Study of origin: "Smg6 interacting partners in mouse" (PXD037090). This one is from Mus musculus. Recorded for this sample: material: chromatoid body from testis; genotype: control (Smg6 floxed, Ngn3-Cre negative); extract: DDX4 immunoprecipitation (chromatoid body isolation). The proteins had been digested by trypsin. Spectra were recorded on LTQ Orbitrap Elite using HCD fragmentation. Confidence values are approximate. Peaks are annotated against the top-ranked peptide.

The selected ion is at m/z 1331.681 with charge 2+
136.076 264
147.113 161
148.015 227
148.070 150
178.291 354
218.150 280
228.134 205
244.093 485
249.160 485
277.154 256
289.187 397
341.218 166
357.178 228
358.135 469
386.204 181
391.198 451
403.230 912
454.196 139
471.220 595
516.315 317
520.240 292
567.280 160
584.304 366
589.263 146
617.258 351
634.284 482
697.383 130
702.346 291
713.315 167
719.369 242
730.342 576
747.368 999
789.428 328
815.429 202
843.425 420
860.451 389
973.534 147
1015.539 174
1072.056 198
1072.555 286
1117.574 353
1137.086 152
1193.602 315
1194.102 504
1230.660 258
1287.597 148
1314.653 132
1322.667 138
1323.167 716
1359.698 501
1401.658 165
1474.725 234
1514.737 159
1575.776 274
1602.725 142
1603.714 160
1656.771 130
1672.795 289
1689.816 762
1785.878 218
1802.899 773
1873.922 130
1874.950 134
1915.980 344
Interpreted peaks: {"Y immonium": 136.076, "y1": 147.113, "y2": 218.150, "int IN": 228.134, "int NE": 244.093, "a2": 249.160, "b2": 277.154, "y3": 289.187, "int NLI": 341.218, "int INE": 357.178, "int NEN": 358.135, "y4-NH3": 386.204, "b3": 391.198, "y4": 403.230, "int INEN": 471.220, "y5": 516.315, "b4": 520.240, "b5-NH3": 617.258, "b5": 634.284, "a6": 719.369, "b6-NH3": 730.342, "b6": 747.368, "y7": 789.428, "b7-NH3": 843.425, "b7": 860.451, "b8": 973.534, "y19^2": 1072.056, "y19^2+i": 1072.555, "y10": 1117.574, "y21^2": 1193.602, "y21^2+i": 1194.102, "y11": 1230.660, "prec-H2O^2": 1322.667, "prec-NH3^2": 1323.167, "y12": 1359.698, "y13": 1474.725, "y14": 1575.776, "y15-NH3": 1672.795, "y15": 1689.816, "y16-NH3": 1785.878, "y16": 1802.899, "b16": 1873.922, "y17": 1915.980}
Hits:
1) YINENLIINTDELGRDC[Carbamidomethyl]LINAAK	0.99
Modifications: carbamidomethylation on C17; Chemical formula: C114H188N32O39S; Calculated monoisotopic mass: 2661.3432 Da; Matched intensity: 81%; Bond coverage: 18 of 22; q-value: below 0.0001; Neutral mass: 2661.347 Da